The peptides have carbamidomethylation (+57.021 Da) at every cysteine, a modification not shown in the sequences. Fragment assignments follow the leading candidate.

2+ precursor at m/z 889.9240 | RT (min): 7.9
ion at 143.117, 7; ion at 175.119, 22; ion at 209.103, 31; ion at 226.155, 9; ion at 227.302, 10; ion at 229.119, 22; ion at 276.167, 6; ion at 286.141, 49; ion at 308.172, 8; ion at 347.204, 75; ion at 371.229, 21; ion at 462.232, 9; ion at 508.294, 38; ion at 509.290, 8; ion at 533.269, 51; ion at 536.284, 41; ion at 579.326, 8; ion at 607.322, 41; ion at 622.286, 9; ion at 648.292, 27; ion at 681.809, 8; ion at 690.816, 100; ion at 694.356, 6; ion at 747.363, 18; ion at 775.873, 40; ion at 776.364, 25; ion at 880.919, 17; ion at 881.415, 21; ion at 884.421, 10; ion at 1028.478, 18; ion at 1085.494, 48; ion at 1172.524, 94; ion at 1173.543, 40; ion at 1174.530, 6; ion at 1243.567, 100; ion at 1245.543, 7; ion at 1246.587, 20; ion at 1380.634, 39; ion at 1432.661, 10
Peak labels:
175.119  y1 +R
276.167  y2 +T
347.204  y3 +A
462.232  y4 +D
533.269  y5 +A
648.292  y6 +D
747.363  y7 +V
884.421  y8 +H
1028.478  y10 +GS
1085.494  y11 +G
1172.524  y12 +S
1243.567  y13 +A
622.286  y13^2
1380.634  y14 +H
690.816  y14^2
775.873  y16^2 +GI
229.119  b2 +VE
286.141  b3 +G
536.284  b5 +IH
607.322  b6 +A
694.356  b7 +S
1246.587  b13
1432.661  b15 +AD
681.809  y14-H2O^2
579.326  a6
880.919  parent-H2O^2
881.415  parent-NH3^2
209.103  internal-HA
308.172  internal-GIH
Best match: VEGIHASGGSHVDADATR (99%)
Modified residues: none | Precursor neutral mass: 1777.833 Da | Stretches of unproven order: V1-E2, G9-S10

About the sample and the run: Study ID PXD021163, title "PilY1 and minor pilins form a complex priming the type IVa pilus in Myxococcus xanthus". The biological material was derived from Myxococcus xanthus DK 1622. Recorded for this sample: strain: DK1622 derivative. The digestion used trypsin. The instrument in this experiment was Q Exactive.